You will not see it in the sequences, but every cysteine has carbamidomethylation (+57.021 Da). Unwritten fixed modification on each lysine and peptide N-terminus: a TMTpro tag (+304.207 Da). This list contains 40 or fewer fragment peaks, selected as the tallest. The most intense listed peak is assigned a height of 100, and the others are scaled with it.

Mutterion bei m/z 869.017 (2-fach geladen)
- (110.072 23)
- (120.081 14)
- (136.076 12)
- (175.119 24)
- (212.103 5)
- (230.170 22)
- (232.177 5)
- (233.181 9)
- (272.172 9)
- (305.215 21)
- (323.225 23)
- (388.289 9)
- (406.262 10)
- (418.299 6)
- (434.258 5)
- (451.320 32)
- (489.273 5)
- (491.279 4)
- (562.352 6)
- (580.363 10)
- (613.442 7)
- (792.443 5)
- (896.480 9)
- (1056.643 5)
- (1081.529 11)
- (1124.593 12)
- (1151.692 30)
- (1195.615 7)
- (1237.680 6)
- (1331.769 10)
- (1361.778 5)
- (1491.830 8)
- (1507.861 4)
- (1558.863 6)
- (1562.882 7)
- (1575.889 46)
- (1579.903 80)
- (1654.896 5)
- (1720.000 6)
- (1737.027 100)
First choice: TFQNTVELIIVR
Confidence in the match: secure, 99%
Calculated monoisotopic mass: 1736.0157 Da | Backbone bonds with an ion: 6 of 11 | Protein match: Erbin-like (LOC103048111, A0A9F3W156) | Organism: Python bivittatus | Precursor neutral mass: 1736.019 Da
Fragment matches:
- (110.072 23) "?"
- (120.081 14) "Imm-F"
- (136.076 12) "?"
- (175.119 24) "y1"
- (212.103 5) "?"
- (230.170 22) "?"
- (232.177 5) "?"
- (233.181 9) "?"
- (272.172 9) "?"
- (305.215 21) "intact tag"
- (323.225 23) "?"
- (388.289 9) "?"
- (406.262 10) "b1"
- (418.299 6) "?"
- (434.258 5) "?"
- (451.320 32) "?"
- (489.273 5) "?"
- (491.279 4) "?"
- (562.352 6) "?"
- (580.363 10) "?"
- (613.442 7) "y5"
- (792.443 5) "?"
- (896.480 9) "b5"
- (1056.643 5) "y9"
- (1081.529 11) "?"
- (1124.593 12) "b7"
- (1151.692 30) "?"
- (1195.615 7) "?"
- (1237.680 6) "b8"
- (1331.769 10) "y11"
- (1361.778 5) "?"
- (1491.830 8) "?"
- (1507.861 4) "?"
- (1558.863 6) "?"
- (1562.882 7) "?"
- (1575.889 46) "?"
- (1579.903 80) "?"
- (1654.896 5) "?"
- (1720.000 6) "?"
- (1737.027 100) "p"

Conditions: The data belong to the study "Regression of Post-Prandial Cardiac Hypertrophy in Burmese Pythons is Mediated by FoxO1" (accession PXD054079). Sample organism: Python bivittatus. Recorded for this sample: material: heart ventricle tissue; mixed: pooled feeding timepoints (TMT multiplex). enzyme=trypsin. MS used: Q Exactive HF-X. Processing: isotope clusters collapsed and converted to charge 1; other peaks left as measured.